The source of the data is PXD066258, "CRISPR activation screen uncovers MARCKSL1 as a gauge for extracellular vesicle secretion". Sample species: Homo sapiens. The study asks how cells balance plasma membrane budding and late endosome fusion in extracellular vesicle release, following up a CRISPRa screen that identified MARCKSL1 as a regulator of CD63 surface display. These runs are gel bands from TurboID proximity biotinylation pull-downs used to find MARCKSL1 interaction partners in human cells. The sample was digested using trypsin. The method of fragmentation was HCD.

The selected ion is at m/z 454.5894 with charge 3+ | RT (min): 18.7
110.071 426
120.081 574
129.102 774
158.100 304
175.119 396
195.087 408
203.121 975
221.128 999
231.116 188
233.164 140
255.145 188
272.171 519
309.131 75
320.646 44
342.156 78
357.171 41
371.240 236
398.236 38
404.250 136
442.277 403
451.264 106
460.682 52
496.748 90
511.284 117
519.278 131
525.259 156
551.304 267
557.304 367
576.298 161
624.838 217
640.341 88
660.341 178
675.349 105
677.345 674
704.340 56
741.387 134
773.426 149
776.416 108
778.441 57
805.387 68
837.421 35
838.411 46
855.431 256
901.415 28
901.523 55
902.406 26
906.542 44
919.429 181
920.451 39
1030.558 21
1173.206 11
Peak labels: 120.081 -> immonium F, 175.119 -> y1, 551.304 -> y9++, 624.838 -> y10++, 660.341 -> y5, 773.426 -> y6, 233.164 -> a2, 451.264 -> y7++, 901.523 -> y7, 1030.558 -> y8
Leading candidate: LFAEKINKNER (prob. 0.99)
Modifications: none
Formula: C60H100N18O18
Theoretical neutral mass: 1360.7463 Da
Error: +0.1 ppm
Bond coverage: 7 of 10
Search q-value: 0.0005
Organism: Homo sapiens